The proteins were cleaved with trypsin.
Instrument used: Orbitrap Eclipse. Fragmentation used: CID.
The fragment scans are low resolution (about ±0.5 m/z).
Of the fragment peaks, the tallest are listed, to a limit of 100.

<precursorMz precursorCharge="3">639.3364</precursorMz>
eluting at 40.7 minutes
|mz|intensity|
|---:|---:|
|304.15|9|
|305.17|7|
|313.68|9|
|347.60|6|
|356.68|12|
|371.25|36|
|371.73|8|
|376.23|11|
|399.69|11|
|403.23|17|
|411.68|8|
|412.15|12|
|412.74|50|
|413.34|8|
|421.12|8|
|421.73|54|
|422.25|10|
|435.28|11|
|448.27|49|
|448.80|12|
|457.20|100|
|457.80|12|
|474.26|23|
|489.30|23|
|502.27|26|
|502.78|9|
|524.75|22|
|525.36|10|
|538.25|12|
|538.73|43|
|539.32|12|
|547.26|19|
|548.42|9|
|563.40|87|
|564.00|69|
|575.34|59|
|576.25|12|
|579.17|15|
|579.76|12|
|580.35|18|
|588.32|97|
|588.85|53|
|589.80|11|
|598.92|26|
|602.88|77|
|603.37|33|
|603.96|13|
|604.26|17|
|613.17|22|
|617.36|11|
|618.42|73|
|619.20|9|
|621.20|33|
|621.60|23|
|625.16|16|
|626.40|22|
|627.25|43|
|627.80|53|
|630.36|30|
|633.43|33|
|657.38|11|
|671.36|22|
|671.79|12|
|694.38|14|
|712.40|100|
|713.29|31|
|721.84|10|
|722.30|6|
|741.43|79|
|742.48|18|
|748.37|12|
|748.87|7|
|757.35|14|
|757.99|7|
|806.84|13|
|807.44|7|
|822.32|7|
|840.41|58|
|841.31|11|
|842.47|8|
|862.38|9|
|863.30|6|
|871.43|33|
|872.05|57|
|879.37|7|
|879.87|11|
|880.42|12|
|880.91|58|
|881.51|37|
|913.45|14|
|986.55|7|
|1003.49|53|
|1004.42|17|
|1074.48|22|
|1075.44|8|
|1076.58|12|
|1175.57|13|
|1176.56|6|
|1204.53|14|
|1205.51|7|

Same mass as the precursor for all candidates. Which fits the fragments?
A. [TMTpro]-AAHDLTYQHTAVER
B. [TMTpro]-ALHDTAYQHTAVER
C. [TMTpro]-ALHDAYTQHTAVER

Chosen: B ([TMTpro]-ALHDTAYQHTAVER).

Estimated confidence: secure, 99%
Peak annotations: 304.15 y2; 313.68 b3²⁺; 356.68 y6²⁺; 371.25 b4²⁺; 376.23 b1; 403.23 y3; 421.73 b5²⁺; 457.20 b6²⁺ or y4-NH3; 474.26 y4; 489.30 b2; 502.27 y8²⁺; 538.73 b7²⁺; 575.34 y5; 576.25 y5+i; 588.32 y10²⁺; 602.88 b8²⁺; 626.40 b3; 633.43 precursor-H2O³⁺; 671.36 b9²⁺; 694.38 y6-H2O; 712.40 y6; 713.29 y6+i; 721.84 b10²⁺; 741.43 b4; 742.48 b4+i; 757.35 b11²⁺; 806.84 b12²⁺; 840.41 y7; 841.31 y7+i; 871.43 b13²⁺; 913.45 b6; 986.55 y8-NH3; 1003.49 y8; 1004.42 y8+i; 1074.48 y9; 1075.44 y9+i; 1076.58 b7; 1175.57 y10; 1176.56 y10+i